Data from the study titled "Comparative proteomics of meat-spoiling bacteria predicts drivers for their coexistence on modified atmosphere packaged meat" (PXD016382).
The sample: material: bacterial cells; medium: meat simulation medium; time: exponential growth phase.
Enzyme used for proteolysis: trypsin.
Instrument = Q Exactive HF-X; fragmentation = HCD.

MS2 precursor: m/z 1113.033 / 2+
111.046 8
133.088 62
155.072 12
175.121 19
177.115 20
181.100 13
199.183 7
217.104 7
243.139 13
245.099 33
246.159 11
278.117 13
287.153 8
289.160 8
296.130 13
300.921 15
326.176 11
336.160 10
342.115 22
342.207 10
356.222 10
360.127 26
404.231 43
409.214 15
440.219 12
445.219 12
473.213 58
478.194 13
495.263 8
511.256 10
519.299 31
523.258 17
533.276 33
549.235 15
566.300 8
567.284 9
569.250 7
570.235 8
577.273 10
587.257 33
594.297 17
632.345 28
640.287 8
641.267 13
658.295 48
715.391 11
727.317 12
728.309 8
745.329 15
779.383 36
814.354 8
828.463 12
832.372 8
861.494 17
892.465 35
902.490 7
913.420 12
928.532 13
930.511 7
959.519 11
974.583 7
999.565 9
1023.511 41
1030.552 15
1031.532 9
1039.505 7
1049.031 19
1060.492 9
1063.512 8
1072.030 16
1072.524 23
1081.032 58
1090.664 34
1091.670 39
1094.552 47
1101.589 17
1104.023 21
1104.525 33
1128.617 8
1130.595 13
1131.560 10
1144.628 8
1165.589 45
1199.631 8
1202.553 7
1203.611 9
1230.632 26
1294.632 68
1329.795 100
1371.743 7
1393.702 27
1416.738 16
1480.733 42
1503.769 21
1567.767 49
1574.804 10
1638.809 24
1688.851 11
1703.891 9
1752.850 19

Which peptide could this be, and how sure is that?
M[Oxidation]PDLNASSVEAAMLM[Oxidation]VEGTAR
Confidence: 99%

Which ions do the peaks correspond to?
175.121	y1
246.159	y2
404.231	y4
533.276	y5
632.345	y6
779.383	y7
892.465	y8
1023.511	y9
1094.552	y10
1165.589	y11
1294.632	y12
1393.702	y13
1480.733	y14
1567.767	y15
1638.809	y16
1752.850	y17
1039.505	y20(2+)
245.099	b2
360.127	b3
473.213	b4
587.257	b5
658.295	b6
745.329	b7
1202.553	b12
1030.552	y10-64
1101.589	y11-64
1230.632	y12-64
1416.738	y14-64
1503.769	y15-64
1574.804	y16-64
1688.851	y17-64
181.100	b2-64
296.130	b3-64
342.115	b3-18
409.214	b4-64
523.258	b5-64
569.250	b5-18
570.235	b5-17
594.297	b6-64
640.287	b6-18
641.267	b6-17
727.317	b7-18
728.309	b7-17
814.354	b8-18
913.420	b9-18
217.104	a2
445.219	a4
1081.032	parent-64(2+)
1104.023	parent-18(2+)
1104.525	parent-17(2+)
326.176	int. PDL
440.219	int. PDLN
511.256	int. PDLNA

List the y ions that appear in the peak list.
y1, y2, y4, y5, y6, y7, y8, y9, y10, y11, y12, y13, y14, y15, y16, y17 and y20.

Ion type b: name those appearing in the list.
b2, b3, b4, b5, b6, b7 and b12.

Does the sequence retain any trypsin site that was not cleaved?
No missed cleavages.